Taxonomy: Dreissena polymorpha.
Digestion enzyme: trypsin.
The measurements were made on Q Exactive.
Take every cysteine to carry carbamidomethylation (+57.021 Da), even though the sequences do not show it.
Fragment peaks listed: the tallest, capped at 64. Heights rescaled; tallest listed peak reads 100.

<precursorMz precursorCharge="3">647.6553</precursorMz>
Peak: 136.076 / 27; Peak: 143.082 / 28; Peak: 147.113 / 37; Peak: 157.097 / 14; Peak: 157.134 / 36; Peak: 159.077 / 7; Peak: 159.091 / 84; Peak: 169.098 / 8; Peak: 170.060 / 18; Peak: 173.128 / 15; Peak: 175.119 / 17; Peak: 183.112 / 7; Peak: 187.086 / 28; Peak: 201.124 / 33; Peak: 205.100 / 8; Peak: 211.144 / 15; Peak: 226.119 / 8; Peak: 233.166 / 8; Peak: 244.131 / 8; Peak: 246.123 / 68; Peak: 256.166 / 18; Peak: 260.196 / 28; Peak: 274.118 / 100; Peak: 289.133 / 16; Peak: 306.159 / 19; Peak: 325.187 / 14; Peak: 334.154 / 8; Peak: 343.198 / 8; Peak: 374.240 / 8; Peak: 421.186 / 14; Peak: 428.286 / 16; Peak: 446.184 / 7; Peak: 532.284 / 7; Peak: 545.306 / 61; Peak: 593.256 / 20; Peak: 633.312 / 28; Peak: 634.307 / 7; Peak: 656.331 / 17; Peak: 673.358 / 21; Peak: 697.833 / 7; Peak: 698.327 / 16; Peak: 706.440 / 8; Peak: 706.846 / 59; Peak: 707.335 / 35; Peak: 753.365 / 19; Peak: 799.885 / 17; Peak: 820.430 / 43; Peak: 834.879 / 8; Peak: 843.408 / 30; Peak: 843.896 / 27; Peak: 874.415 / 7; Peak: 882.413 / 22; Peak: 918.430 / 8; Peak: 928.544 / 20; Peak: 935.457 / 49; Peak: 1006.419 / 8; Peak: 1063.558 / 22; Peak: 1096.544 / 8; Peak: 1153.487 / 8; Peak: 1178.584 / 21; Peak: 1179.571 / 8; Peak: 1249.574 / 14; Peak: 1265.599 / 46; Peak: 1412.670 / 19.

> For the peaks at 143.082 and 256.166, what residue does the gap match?
Measured gap 113.084 versus residue mass 113.084: a match to leucine or isoleucine (L/I).

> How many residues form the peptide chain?
17 residues long.

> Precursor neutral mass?
The value is 1939.944 Da, the product of (m/z − 1.00728) and 3.

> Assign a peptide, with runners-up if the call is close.
AAISWFSDKDFQGNNIK [firm, 99%]

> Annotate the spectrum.
mz,ion
143.082,b2
147.113,y1
159.091,immonium W
173.128,internal-IS-CO
183.112,internal-IS-H2O
201.124,internal-IS
244.131,internal-DK
246.123,internal-SW-CO
256.166,b3
260.196,y2
274.118,internal-SW
306.159,internal-WF-CO
325.187,b4-H2O
334.154,internal-WF
343.198,b4
374.240,y3
421.186,internal-SWF
532.284,y9²⁺
545.306,y5
633.312,y11²⁺
656.331,y6-NH3
673.358,y6
697.833,y12-H2O²⁺
698.327,y12-NH3²⁺
706.846,y12²⁺
799.885,y13²⁺
820.430,y7
834.879,y14-NH3²⁺
843.408,y14²⁺
918.430,y8-NH3
935.457,y8
1063.558,y9
1178.584,y10
1265.599,y11
1412.670,y12

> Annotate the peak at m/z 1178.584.
You are looking at y10 at m/z 1178.584, which corresponds to the last 10 residues (DKDFQGNNIK), charge 1+.

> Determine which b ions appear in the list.
b2, b3 and b4.

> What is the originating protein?
RNA-binding protein cabeza-like (DPMN_001584, A0A9D4RT09), residues 323 to 339.

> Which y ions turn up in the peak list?
y1, y2, y3, y5, y6, y7, y8, y9, y10, y11, y12, y13 and y14.